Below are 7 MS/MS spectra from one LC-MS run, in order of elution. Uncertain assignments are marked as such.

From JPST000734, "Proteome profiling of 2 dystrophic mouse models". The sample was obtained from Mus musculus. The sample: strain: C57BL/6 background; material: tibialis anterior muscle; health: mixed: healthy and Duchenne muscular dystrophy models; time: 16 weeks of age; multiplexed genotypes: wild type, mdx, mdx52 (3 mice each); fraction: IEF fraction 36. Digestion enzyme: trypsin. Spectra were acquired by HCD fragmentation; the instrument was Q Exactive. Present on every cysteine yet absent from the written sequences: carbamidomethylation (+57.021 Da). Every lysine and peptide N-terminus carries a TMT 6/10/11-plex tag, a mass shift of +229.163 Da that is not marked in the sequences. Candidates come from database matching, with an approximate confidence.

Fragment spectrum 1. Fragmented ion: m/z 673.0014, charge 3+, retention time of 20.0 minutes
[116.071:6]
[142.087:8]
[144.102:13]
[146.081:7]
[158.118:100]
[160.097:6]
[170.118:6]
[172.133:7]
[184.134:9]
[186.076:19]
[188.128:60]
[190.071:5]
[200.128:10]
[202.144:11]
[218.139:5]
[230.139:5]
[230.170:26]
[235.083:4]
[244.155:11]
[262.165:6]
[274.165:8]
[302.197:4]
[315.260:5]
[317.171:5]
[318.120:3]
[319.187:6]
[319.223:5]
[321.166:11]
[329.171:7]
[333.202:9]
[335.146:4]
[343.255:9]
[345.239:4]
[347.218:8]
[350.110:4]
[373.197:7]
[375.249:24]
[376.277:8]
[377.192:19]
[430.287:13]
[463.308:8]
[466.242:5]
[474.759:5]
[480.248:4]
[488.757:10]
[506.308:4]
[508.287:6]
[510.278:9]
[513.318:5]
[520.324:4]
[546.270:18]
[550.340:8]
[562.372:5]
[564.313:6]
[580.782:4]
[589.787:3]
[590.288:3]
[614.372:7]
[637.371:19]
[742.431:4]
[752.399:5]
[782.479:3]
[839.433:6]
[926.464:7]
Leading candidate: LSPSQD(-18.01)HDSSDSSSK (55%); else LSPSQDHD(-18.01)SSDSSSK (30%); else none of these (15%)
The site of the modification is ambiguous.
What each peak is (first sequence): whole tag = 230.17, a1 = 315.26, y4²⁺ = 319.19, b1 = 343.26, internal-D(-18.01)HD = 350.11, y1 = 376.28, b2 = 430.29, y2 = 463.31, b7-NH3²⁺ = 480.25, b7²⁺ = 488.76, b8²⁺ = 546.27, y3 = 550.34, b9-H2O²⁺ = 580.78, b9²⁺ = 589.79, b9²⁺ 13C = 590.29, b4 = 614.37, y4 = 637.37, b5 = 742.43, y5 = 752.40, y7 = 926.46

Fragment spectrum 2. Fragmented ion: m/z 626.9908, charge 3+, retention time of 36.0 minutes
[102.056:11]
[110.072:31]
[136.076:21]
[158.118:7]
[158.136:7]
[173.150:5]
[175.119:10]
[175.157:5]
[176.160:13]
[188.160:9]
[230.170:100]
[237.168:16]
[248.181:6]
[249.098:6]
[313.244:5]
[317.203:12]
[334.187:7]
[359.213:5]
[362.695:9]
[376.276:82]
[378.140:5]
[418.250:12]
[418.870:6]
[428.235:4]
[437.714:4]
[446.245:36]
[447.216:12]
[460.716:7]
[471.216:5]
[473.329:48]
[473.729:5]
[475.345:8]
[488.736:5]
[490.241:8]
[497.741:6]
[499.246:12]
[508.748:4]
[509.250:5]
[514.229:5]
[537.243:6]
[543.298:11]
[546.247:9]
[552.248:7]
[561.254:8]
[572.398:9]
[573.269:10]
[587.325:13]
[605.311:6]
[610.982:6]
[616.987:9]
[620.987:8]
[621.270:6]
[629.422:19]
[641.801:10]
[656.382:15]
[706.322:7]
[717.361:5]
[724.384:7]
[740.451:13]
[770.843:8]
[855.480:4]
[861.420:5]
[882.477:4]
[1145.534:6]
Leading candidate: SEPIPESNEGPVK and a calcium ion in place of two protons (+37.947 Da), position not fixed by the fragments (90%)
What each peak is: imm E = 102.06, whole tag = 230.17, b1 = 317.20, y1 = 376.28, a2 = 418.25, b2-H2O = 428.24, b2 = 446.25, y6-NH3²⁺ = 447.22, y2 = 475.35, y7-H2O²⁺ = 490.24, y7²⁺ = 499.25, b3 = 543.30, y3 = 572.40, precursor-H2O³⁺ = 620.99, y4 = 629.42, b4 = 656.38, y11²⁺ = 717.36, b6 = 882.48

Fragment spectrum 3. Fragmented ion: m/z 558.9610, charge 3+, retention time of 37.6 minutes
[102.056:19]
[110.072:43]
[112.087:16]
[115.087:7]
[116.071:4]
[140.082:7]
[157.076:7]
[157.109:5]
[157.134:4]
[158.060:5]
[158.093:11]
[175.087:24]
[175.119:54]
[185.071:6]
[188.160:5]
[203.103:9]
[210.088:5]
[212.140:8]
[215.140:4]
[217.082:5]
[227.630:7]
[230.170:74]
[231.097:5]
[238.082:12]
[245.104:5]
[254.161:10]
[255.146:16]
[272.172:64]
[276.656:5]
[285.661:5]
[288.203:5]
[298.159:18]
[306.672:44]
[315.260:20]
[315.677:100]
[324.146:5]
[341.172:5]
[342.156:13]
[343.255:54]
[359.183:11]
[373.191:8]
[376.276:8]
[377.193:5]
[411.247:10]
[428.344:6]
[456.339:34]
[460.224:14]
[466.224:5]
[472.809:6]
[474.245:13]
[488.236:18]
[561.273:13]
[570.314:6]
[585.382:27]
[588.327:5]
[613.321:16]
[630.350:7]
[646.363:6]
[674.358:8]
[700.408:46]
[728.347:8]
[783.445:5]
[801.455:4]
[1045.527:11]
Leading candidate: LIEDTEDW(+15.99)RPR (75%); else none of these (25%)
What each peak is: imm E = 102.06, imm R-NH3 = 112.09, y1-H2O = 157.11, y1-NH3 = 158.09, y1 = 175.12, internal-TE-CO = 203.10, internal-DT = 217.08, whole tag = 230.17, internal-TE = 231.10, y2-H2O = 254.16, y2-NH3 = 255.15, y2 = 272.17, a1 = 315.26, y4²⁺ = 315.68, b1 = 343.26, internal-W(+15.99)R = 359.18, y5²⁺ = 373.19, y3-NH3 = 411.25, a2 = 428.34, b2 = 456.34, y7²⁺ = 488.24, b3 = 585.38, y4-NH3 = 613.32, y4 = 630.35, b4 = 700.41, y5-NH3 = 728.35, b5-H2O = 783.45, b5 = 801.46, b7 = 1045.53

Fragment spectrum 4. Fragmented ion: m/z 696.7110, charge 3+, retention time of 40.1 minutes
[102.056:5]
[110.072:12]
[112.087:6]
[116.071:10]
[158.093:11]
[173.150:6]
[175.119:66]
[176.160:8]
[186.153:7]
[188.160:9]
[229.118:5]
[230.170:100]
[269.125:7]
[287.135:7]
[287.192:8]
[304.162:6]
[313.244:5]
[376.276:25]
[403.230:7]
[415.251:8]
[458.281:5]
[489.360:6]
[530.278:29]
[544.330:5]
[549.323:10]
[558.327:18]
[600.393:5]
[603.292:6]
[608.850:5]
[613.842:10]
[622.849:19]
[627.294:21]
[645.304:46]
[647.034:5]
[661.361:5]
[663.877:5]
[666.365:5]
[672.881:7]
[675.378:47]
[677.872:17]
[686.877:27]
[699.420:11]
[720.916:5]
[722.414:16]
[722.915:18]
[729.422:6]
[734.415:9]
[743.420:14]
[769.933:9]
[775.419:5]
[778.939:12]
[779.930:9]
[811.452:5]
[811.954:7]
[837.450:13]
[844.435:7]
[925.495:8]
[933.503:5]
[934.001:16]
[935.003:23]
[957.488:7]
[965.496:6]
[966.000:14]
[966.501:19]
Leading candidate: GQDDLKEQLAM(+15.99)VE(-18.01)R (20%); else GQDDLKE(-18.01)QLAM(+15.99)VER (20%); else none of these (60%)
The site of the modification is ambiguous.
What each peak is (first sequence): imm E = 102.06, imm R-NH3 = 112.09, y1-NH3 = 158.09, y1 = 175.12, internal-DL = 229.12, whole tag = 230.17, y2-NH3 = 269.13, b1 = 287.19, b2 = 415.25, b3 = 530.28, b6-H2O²⁺ = 549.32, b6²⁺ = 558.33, internal-LKE = 600.39, y5 = 603.29, b7-H2O²⁺ = 613.84, b7²⁺ = 622.85, b4-H2O = 627.29, b4 = 645.30, precursor-CH4SO³⁺ = 675.38, b8-H2O²⁺ = 677.87, b8²⁺ = 686.88, y10²⁺ = 722.41, y10²⁺ 13C = 722.92, b9-H2O²⁺ = 734.42, b9²⁺ = 743.42, b10-H2O²⁺ = 769.93, b10²⁺ = 778.94, y11²⁺ = 779.93, y7 = 844.44

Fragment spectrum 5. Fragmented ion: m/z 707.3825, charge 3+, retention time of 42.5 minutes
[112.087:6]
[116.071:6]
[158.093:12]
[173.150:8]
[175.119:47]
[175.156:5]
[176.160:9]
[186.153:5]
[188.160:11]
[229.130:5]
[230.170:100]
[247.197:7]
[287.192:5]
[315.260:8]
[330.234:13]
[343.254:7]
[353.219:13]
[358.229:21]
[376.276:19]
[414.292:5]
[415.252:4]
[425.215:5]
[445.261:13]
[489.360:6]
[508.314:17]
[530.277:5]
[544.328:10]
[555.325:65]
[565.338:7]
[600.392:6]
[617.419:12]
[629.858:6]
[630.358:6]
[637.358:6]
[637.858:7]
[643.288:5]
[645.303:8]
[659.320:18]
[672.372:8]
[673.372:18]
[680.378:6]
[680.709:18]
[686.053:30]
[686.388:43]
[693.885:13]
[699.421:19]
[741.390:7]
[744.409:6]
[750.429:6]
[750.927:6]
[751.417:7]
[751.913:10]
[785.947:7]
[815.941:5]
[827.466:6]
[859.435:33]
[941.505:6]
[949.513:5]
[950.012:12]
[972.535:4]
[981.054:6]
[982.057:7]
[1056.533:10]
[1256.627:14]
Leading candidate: no peptide assigned

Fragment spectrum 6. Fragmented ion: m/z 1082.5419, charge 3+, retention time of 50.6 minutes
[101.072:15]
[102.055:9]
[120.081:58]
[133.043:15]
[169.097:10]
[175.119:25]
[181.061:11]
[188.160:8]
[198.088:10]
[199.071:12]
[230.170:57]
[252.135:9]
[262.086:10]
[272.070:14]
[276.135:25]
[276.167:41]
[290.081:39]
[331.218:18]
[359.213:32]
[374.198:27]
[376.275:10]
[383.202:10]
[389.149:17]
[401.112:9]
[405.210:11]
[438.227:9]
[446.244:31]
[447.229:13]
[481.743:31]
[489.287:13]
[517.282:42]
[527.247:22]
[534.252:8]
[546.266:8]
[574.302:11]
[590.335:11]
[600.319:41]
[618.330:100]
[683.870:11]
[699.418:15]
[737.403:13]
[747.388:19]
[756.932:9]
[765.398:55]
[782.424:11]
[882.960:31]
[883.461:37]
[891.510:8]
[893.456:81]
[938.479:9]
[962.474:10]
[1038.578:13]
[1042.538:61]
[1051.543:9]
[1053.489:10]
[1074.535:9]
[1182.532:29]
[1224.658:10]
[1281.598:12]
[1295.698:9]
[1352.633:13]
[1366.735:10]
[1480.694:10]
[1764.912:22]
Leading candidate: ESATFQCEVAQPATEAAWFKEETR as its M+1 isotope (99%)
What each peak is: imm Q = 101.07, imm E = 102.06, imm F = 120.08, imm C(cam) = 133.04, internal-PA = 169.10, y1 = 175.12, whole tag = 230.17, internal-CE-CO = 262.09, internal-CE-H2O = 272.07, internal-FQ = 276.14, y2 = 276.17, internal-CE = 290.08, a1 = 331.22, b1 = 359.21, internal-CEV = 389.15, y3 = 405.21, b2 = 446.24, a3 = 489.29, b3 = 517.28, y4 = 534.25, a4 = 590.34, b4-H2O = 600.32, b4 = 618.33, y9²⁺ = 683.87, a5 = 737.40, b5-H2O = 747.39, b5 = 765.40, y13²⁺ = 882.96, y13²⁺ 13C = 883.46, y5 = 891.51, b6 = 893.46, y14-NH3²⁺ = 938.48, y6 = 1038.58, b7 = 1053.49, b8 = 1182.53, y7 = 1224.66, b9 = 1281.60, y8 = 1295.70, b10 = 1352.63, y9 = 1366.74, b11 = 1480.69, y13 = 1764.91

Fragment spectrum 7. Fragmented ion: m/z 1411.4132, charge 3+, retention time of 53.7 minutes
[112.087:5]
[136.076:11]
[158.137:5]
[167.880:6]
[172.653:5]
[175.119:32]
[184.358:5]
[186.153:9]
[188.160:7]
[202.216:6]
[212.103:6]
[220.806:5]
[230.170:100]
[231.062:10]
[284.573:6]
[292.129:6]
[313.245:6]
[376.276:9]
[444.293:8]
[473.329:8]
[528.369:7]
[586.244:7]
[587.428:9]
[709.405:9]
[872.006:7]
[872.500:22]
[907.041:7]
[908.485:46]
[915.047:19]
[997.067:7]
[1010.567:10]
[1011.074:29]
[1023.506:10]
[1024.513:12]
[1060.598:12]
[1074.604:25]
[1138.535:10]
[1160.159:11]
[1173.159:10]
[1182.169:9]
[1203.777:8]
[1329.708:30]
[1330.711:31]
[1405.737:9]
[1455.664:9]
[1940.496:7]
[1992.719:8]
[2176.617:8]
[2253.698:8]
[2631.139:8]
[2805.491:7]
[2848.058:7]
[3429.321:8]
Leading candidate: KYTFESDKGLYQLTINSVTTDDDAEYTVVAR as its M+2 isotope (90%)
What each peak is: imm R-NH3 = 112.09, imm Y = 136.08, y1 = 175.12, whole tag = 230.17, y4 = 444.29, internal-KGL = 528.37, b1 = 587.43, b9²⁺ = 872.50, y8 = 908.49, b11²⁺ = 1010.57, b11²⁺ 13C = 1011.07, y9 = 1023.51, y9 13C = 1024.51, b12²⁺ = 1074.60, y10 = 1138.54, b14-NH3²⁺ = 1173.16, b7 = 1329.71, b7 13C = 1330.71, y13 = 1455.66